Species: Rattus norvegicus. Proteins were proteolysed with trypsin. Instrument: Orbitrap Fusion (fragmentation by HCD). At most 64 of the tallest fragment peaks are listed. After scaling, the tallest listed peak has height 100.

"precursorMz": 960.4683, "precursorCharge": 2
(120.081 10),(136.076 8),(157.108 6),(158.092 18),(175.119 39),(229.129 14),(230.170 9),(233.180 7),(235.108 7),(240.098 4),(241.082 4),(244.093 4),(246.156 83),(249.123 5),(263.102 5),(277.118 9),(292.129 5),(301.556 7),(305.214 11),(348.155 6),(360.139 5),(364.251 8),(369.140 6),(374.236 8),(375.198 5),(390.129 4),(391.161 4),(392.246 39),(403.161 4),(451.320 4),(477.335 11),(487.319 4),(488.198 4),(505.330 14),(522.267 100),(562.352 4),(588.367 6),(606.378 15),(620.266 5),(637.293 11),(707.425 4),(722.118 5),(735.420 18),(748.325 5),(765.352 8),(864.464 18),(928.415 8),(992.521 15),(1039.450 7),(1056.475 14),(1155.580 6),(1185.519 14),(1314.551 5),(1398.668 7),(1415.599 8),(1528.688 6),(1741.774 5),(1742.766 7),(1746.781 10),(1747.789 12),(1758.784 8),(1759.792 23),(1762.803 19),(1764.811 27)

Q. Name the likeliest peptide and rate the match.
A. (tmtpro)-SLTEEQYQDFEAR
Match confidence: almost certain, 99%

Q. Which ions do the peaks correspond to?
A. 120.08 immonium F, 136.08 immonium Y, 157.11 y(1)-H2O, 158.09 y(1)-NH3, 175.12 y(1), 229.13 y(2)-NH3, 235.11 internal DF-CO, 244.09 internal QD, 246.16 y(2), 249.12 internal FE-CO, 263.10 internal DF, 277.12 internal FE, 292.13 internal QY, 305.21 cleaved tag, 348.16 internal FEA, 360.14 internal TEE, 364.25 a(1), 375.20 y(3), 391.16 internal QDF, 392.25 b(1), 477.34 a(2), 487.32 b(2)-H2O, 488.20 internal TEEQ, 505.33 b(2), 522.27 y(4), 588.37 b(3)-H2O, 606.38 b(3), 620.27 y(5)-NH3, 637.29 y(5), 707.43 a(4), 735.42 b(4), 748.33 y(6)-NH3, 765.35 y(6), 864.46 b(5), 928.42 y(7), 992.52 b(6), 1039.45 y(8)-NH3, 1056.48 y(8), 1155.58 b(7), 1185.52 y(9), 1314.55 y(10), 1398.67 b(9), 1415.60 y(11), 1528.69 y(12)

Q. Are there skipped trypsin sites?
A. None present.